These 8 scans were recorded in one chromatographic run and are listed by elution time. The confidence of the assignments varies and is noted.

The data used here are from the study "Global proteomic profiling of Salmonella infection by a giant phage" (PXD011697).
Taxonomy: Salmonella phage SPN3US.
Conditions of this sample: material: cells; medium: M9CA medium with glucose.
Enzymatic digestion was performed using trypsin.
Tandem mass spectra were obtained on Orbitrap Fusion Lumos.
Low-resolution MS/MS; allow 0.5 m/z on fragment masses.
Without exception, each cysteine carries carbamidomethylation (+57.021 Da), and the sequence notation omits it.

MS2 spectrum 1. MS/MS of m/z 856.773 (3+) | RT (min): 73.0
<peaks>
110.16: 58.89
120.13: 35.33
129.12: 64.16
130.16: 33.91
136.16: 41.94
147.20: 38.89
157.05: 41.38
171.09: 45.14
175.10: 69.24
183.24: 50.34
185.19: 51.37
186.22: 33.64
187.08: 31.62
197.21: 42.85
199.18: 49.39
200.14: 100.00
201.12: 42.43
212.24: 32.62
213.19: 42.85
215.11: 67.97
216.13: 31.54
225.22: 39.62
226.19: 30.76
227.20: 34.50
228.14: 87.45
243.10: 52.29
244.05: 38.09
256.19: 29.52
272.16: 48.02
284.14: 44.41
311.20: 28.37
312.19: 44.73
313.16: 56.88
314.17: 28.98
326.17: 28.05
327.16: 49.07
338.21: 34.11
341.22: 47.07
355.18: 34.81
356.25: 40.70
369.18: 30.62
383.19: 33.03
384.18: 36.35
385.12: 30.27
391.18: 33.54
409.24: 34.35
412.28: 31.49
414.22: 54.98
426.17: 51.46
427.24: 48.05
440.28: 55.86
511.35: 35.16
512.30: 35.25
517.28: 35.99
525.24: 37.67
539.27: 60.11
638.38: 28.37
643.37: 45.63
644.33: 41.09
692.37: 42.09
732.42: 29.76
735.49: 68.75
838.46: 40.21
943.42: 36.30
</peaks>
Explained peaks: -
Candidates, best first: not identified

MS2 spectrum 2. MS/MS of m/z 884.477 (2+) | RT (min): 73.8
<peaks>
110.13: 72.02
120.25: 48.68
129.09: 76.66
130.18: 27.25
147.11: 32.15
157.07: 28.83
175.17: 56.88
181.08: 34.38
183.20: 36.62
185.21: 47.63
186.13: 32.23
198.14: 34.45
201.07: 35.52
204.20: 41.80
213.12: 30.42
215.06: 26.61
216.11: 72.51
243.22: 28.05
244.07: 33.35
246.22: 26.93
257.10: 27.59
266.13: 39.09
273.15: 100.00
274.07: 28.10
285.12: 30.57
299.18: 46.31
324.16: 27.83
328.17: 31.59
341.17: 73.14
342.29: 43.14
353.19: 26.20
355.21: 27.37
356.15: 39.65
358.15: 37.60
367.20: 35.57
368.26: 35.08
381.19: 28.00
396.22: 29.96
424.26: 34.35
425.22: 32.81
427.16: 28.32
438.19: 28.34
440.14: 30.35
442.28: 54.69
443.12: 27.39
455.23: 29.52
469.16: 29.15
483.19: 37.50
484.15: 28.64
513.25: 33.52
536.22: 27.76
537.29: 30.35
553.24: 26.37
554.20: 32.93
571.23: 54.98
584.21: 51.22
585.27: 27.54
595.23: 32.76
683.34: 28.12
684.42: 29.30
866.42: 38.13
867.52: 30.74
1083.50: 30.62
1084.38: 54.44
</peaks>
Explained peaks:
- y2, 204.20
- y3, 341.17
- y4, 442.28
- y5, 513.25
- y6, 584.21
- y7, 683.34
- y9, 867.52
- y11, 1083.50
- b2, 216.11
- b3, 273.15
- b6, 571.23
- b7, 684.42
- y3-NH3, 324.16
- b5-NH3, 483.19
- b6-H2O, 553.24
- imm. H, 110.13
Candidates, best first:
1. SQGLNALSEAIVAATHKG isolated at M+1, high
Elemental formula: C75H127N23O26
Calculated monoisotopic mass: 1765.9323 Da
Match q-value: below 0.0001

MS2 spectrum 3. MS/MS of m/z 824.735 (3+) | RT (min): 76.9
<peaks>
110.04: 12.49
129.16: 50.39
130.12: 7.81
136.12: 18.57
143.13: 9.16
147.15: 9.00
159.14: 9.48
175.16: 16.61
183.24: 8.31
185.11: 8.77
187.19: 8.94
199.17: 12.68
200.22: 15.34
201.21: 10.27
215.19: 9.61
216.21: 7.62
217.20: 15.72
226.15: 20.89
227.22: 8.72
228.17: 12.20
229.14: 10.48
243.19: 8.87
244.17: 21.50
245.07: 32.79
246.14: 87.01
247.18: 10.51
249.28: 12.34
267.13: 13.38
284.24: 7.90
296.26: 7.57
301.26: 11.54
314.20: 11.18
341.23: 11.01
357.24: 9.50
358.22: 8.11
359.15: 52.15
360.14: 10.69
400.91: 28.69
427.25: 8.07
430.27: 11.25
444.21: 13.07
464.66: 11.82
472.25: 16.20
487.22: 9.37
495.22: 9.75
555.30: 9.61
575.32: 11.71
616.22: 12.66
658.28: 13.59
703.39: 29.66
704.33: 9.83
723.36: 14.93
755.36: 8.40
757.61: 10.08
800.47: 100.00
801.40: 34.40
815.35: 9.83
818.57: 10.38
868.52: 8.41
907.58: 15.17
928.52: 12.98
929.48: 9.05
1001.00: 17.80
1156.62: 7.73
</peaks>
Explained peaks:
- y1, 175.16
- y2, 246.14
- y5, 575.32
- y7, 703.39
- y8, 800.47
- y8(2+), 400.91
- y9, 928.52
- y11, 1156.62
- y14(2+), 757.61
- y16(2+), 907.58
- b2, 245.07
- b3, 359.15
- b4, 472.25
- y2-H2O, 228.17
- a4, 444.21
- b5 or b10(2+), 658.28
- p-H2O(3+), 818.57
- imm. H, 110.04
- imm. Y, 136.12
- imm. W, 159.14
- b3 13C, 360.14
- y7 13C, 704.33
- y8 13C, 801.40
- y9 13C, 929.48
Candidates, best first:
1. DENIWYHEIDLDKPGATLDAR isolated at M+1, high
Elemental formula: C109H163N29O37
Calculated monoisotopic mass: 2470.1765 Da
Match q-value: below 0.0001

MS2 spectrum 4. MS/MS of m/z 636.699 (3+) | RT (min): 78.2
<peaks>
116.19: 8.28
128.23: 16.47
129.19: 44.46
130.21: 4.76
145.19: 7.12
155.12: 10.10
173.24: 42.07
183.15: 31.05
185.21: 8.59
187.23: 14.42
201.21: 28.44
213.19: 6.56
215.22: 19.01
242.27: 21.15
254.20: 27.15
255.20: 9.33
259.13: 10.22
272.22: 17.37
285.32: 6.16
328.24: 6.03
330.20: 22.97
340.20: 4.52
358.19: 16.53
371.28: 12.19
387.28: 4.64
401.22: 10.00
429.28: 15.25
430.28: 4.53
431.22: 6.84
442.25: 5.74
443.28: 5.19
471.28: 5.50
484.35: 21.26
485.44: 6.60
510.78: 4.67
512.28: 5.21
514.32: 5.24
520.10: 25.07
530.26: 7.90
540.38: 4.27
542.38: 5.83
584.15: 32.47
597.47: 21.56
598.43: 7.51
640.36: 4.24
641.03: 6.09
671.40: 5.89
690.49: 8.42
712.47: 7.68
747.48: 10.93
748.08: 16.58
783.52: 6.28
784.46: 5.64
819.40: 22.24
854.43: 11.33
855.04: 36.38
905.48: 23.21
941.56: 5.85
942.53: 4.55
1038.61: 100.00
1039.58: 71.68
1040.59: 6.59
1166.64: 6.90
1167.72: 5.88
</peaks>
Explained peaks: -
Candidates, best first: no peptide assigned

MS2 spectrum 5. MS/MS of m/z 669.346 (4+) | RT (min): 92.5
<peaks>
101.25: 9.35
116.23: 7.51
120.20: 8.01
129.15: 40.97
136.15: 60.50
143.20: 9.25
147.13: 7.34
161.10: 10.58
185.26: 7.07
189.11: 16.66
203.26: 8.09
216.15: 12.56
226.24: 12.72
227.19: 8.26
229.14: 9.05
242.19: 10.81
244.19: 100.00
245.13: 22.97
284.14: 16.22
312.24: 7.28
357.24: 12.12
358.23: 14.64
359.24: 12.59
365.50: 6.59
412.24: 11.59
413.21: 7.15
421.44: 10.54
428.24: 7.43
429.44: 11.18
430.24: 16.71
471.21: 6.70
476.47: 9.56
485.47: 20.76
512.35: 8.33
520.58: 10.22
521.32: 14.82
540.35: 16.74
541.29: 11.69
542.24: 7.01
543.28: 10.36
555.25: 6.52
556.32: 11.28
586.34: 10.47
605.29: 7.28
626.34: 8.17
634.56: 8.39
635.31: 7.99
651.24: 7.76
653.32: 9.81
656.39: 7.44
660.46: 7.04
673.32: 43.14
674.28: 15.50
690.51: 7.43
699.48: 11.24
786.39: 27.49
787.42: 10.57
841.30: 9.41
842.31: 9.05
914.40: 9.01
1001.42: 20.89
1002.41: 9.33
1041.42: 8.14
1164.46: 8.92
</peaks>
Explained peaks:
- y1, 147.13
- y2, 244.19
- y5, 586.34
- y6, 673.32
- y7, 786.39
- y8, 914.40
- y10, 1164.46
- b2, 189.11
- b4, 430.24
- b7(2+), 357.24
- b8, 841.30
- b8(2+), 421.44
- b10, 1041.42
- b10(2+), 521.32
- b13(2+), 699.48
- y1-H2O, 129.15
- b3-H2O, 284.14
- b4-H2O, 412.24
- b12-H2O(2+), 626.34
- b13-H2O(2+), 690.51
- a2, 161.10
- y9 or b18(2+), 1001.42
- imm. Y, 136.15
- y6 13C, 674.28
- y7 13C, 787.42
Candidates, best first:
1. STLKPEGQQ[Deamidated]ALDQLYSQLSNLDPK, low
2. STLKPEGQ[Deamidated]QALDQLYSQLSNLDPK, low

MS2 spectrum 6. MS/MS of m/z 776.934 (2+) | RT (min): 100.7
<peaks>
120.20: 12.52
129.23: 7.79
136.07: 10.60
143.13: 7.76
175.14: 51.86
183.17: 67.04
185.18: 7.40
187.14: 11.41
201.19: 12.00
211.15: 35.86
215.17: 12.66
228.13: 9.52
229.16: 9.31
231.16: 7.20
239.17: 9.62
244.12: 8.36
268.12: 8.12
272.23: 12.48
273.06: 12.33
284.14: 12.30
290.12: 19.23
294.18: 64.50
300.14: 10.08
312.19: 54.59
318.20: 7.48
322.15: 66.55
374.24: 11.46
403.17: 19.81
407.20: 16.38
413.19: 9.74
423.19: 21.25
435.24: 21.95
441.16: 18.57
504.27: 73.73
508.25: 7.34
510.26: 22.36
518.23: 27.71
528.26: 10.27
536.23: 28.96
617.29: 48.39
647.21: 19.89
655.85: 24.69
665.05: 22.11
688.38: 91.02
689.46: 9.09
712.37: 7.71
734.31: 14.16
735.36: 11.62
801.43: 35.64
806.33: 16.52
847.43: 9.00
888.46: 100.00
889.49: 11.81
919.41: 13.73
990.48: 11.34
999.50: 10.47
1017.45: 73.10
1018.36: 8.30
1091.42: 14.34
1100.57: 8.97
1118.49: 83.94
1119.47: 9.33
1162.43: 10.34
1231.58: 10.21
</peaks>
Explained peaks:
- y1, 175.14
- y2, 290.12
- y3, 403.17
- y4, 504.27
- y5, 617.29
- y6, 688.38
- y7, 801.43
- y8, 888.46
- y9, 1017.45
- y10, 1118.49
- y11, 1231.58
- y12(2+), 665.05
- b3, 322.15
- b4, 435.24
- b5, 536.23
- y9-H2O, 999.50
- y10-H2O, 1100.57
- y13-H2O(2+), 712.37
- b5-H2O, 518.23
- b6-H2O, 647.21
- b7-H2O, 734.31
- b8-H2O, 847.43
- a3, 294.18
- a4, 407.20
- a5, 508.25
- y6 13C, 689.46
- y8 13C, 889.49
- y9 13C, 1018.36
- y10 13C, 1119.47
Candidates, best first:
1. [Glu->pyro-Glu]-ELPLTESLALTIDR, medium

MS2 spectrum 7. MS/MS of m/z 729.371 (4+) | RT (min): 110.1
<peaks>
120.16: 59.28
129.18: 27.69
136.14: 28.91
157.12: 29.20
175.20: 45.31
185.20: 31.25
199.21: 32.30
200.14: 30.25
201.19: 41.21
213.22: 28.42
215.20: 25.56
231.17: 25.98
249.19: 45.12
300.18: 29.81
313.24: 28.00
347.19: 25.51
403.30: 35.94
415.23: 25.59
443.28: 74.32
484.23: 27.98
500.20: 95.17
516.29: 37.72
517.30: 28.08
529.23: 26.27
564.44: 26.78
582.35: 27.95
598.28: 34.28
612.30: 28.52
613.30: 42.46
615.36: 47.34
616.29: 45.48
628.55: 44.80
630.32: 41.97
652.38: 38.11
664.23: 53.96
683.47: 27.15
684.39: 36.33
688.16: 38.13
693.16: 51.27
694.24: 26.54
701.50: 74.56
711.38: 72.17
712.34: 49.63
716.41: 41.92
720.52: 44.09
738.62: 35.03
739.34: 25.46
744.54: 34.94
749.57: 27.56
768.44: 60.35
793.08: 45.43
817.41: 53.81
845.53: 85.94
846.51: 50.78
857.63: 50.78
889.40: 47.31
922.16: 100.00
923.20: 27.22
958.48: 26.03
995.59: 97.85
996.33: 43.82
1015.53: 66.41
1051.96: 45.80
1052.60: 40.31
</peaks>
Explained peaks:
- y1, 175.20
- y6, 628.55
- y10(2+), 564.44
- y12(2+), 693.16
- y13(2+), 749.57
- y13(3+), 500.20
- y14(2+), 793.08
- y14(3+), 529.23
- y15(2+), 857.63
- y16(2+), 922.16
- y16(3+), 615.36
- y17(2+), 995.59
- y17(3+), 664.23
- y18(2+), 1051.96
- y20(3+), 768.44
- y21(3+), 817.41
- y23(3+), 889.40
- b2, 249.19
- b5, 612.30
- b6, 683.47
- y1-H2O, 157.12
- b2-H2O, 231.17
- imm. F, 120.16
Candidates, best first:
1. M[Oxidation]TESFAQLFEESLKEIETRPGSIVR isolated at M+1, medium
2. M[Oxidation]TESFAQ[Deamidated]LFEESLKEIETRPGSIVR, very low

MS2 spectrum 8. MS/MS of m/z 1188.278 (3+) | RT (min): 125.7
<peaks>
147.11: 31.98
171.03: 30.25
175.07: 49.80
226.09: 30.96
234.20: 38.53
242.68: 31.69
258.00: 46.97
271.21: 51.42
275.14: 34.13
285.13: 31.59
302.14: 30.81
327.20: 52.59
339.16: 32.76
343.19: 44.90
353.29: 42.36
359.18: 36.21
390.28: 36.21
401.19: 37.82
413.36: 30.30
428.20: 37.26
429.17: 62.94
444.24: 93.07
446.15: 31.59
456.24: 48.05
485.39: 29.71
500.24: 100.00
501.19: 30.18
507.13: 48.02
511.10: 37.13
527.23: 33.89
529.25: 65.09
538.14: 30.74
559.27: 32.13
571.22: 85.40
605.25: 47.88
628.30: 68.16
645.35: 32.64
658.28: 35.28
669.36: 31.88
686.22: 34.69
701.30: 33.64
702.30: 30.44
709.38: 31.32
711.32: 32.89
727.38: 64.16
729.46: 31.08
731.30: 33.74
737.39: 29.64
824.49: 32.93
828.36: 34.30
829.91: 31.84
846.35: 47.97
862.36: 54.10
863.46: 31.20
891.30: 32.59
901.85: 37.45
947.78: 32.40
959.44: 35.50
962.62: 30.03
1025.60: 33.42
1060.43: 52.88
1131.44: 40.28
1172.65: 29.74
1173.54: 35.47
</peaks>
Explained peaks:
- y1, 147.11
- y2, 234.20
- y4, 444.24
- y5, 559.27
- y7, 731.30
- y8, 846.35
- y9, 959.44
- y10, 1060.43
- y11, 1173.54
- b2, 271.21
- b8, 862.36
- b9, 1025.60
- b10, 1172.65
- b8 13C, 863.46
Candidates, best first:
1. NRPPQGLVYM[Oxidation]PFFDAAQLVNNLTLDATDPLSK isolated at M+1, fairly high
Elemental formula: C160H249N41O49S
Calculated monoisotopic mass: 3560.7974 Da
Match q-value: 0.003